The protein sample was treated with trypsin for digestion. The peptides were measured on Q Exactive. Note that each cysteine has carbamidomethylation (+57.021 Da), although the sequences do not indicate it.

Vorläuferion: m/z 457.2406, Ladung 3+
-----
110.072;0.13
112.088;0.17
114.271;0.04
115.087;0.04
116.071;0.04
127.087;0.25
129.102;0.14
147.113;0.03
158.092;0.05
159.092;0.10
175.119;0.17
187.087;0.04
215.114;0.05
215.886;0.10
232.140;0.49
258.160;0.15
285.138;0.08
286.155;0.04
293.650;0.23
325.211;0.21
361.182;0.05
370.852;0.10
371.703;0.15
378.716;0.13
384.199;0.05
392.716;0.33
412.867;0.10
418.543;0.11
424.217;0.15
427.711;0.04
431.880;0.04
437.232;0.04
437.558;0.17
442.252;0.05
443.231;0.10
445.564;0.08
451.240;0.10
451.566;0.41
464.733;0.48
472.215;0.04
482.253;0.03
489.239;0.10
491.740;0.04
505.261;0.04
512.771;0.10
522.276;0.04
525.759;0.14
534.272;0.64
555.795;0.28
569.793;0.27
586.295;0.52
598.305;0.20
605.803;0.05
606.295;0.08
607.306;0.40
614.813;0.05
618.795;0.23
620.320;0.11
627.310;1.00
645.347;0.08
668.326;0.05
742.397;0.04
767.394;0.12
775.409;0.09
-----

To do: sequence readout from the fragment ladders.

The neutral mass is 1368.700 Da for the 3+ precursor at m/z 457.2406.

Take water plus a proton (19.018) as the start and read the y series from the C-terminus:
y1 175.119: +156.101 = R
y2 232.140: +57.021 = G
y3 361.182: +129.042 = E
y4 489.239: +128.057 = Q
y5 586.295: +97.056 = P
y6 742.397: +156.102 = R
Spacing between the final y ion and MH+: 627.31 = an unassigned stretch

Series: b; read from: N-terminus; start: a proton (1.007):
b2 286.155: +285.148 = a gap, perhaps E + R, or V + W
b3 442.252: +156.097 = R

The complement of y 742.397 lies 186.07 from b 442.252: a gap, perhaps W, or A + D, or E + G

That gives <gap 285.148>R<gap 186.07>RPQEGR; these steps do not settle the rest.

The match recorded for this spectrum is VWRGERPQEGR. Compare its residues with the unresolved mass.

The gap of 285.148 is VW, calculated 285.148.
The gap of 186.07 is GE, calculated 186.064.
The peptide's calculated mass is 1368.701 Da.

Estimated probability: 99%
Ion assignments: 112.088 [imm(R-17)], 158.092 [y1-17], 159.092 [imm(W)], 175.119 [y1], 215.114 [y2-17], 232.140 [y2], 258.160 [a2], 285.138 [y5-17^2], 286.155 [b2], 293.650 [y5^2], 361.182 [y3], 371.703 [y6^2], 384.199 [b6-17^2], 392.716 [b6^2], 424.217 [y10^3], 427.711 [y7-17^2], 442.252 [b3], 451.240 [p-18^3], 451.566 [p-17^3], 464.733 [y8^2], 472.215 [y4-17], 482.253 [b4-17], 489.239 [y4], 505.261 [b8^2], 534.272 [y9-17^2], 569.793 [b9^2], 586.295 [y5], 598.305 [b10^2], 627.310 [y10-17^2], 742.397 [y6], 767.394 [b6-17]